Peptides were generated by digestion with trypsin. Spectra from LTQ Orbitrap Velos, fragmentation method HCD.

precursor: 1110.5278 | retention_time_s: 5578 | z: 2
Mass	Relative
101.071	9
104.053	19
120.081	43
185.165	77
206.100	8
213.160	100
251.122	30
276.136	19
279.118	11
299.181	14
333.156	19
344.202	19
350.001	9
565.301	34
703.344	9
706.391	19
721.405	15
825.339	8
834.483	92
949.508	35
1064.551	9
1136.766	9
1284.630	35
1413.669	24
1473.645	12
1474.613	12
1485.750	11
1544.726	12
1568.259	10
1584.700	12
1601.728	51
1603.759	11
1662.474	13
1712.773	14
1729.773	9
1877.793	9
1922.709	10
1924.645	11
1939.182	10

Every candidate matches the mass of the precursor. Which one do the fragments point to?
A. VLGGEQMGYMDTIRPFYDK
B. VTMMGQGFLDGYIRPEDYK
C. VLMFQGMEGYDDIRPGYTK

Choice C, VLMFQGMEGYDDIRPGYTK.

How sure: 99%
Fragment matches: {"b2": 213.16, "y7": 834.48, "a2": 185.17, "y14": 1601.73, "imm(F)": 120.08, "y11": 1284.63, "y8": 949.51, "y5": 565.30, "MF-CO internal": 251.12, "y12": 1413.67, "FQ internal": 276.14, "b3": 344.20, "FQG internal": 333.16, "imm(M)": 104.05, "y6": 721.41, "y15-NH3": 1712.77, "y14-NH3": 1584.70, "y13": 1544.73, "MF internal": 279.12, "y15": 1729.77, "y9": 1064.55, "imm(Q)": 101.07}